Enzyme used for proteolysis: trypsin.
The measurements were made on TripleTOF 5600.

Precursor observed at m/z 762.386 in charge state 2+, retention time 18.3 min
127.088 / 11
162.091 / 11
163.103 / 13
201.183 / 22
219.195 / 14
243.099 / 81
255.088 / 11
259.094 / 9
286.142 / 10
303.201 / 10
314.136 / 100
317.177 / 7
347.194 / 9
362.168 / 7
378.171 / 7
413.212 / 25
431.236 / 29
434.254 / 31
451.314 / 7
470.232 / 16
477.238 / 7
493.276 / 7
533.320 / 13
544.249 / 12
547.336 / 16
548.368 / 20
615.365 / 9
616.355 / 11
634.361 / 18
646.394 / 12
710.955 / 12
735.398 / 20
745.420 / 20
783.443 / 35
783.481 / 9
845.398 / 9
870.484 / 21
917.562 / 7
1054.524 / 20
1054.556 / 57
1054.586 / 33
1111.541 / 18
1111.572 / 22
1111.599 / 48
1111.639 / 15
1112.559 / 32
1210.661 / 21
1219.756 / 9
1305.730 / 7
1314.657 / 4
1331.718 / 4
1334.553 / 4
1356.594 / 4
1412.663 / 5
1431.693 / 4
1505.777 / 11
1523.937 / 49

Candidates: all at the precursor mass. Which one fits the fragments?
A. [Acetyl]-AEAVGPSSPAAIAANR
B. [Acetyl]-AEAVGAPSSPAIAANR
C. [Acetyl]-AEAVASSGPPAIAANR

Final answer: A, [Acetyl]-AEAVGPSSPAAIAANR. For the b and y ions, the match counts are 10 for A, 8 for B and 6 for C.

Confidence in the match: secure, 99%
Assigned peaks:
431.236 y4
615.365 y6
783.443 y8
870.484 y9
1054.556 y11
1111.572 y12
1210.661 y13
243.099 b2
314.136 b3
470.232 b5
286.142 a3